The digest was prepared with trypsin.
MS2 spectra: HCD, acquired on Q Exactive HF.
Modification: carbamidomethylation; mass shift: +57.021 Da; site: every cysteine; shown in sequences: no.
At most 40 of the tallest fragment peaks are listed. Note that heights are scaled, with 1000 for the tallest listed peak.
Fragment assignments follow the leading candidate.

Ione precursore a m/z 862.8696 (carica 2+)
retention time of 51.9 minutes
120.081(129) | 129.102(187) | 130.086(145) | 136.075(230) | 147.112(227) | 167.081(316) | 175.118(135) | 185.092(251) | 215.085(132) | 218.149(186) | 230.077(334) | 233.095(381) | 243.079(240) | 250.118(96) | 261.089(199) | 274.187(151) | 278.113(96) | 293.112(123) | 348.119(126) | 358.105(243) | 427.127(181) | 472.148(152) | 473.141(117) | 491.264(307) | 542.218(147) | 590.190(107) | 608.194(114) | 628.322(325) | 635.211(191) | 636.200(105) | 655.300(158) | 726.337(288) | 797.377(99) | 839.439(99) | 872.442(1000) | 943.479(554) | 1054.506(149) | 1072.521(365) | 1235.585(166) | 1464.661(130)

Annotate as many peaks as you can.
120.08 imm. F
129.10 y1-H2O
130.09 y1-NH3
136.08 imm. Y
147.11 y1
218.15 y2
230.08 int DN
233.10 a2
243.08 b2-H2O
250.12 int NY-CO
261.09 b2
278.11 int NY
293.11 int YE
348.12 a3
358.11 b3-H2O
472.15 b4-H2O
491.26 y4
542.22 int PFHC
628.32 y5
635.21 b5-H2O
636.20 b5-NH3
655.30 int PFHCL
726.34 int PFHCLA
872.44 y7
943.48 y8
1054.51 y9-H2O
1072.52 y9
1235.59 y10
1464.66 y12

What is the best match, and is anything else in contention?
EMDNYEAPFHCLAK
Confidence: 99%

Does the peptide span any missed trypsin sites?
None were missed.

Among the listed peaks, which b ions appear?
b2.

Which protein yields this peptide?
Intraflagellar transport protein 27 homolog (Ift27, Q9D0P8), residues 156 to 169.

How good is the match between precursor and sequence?
The theoretical m/z is 862.8740, which gives an error of -5.1 ppm.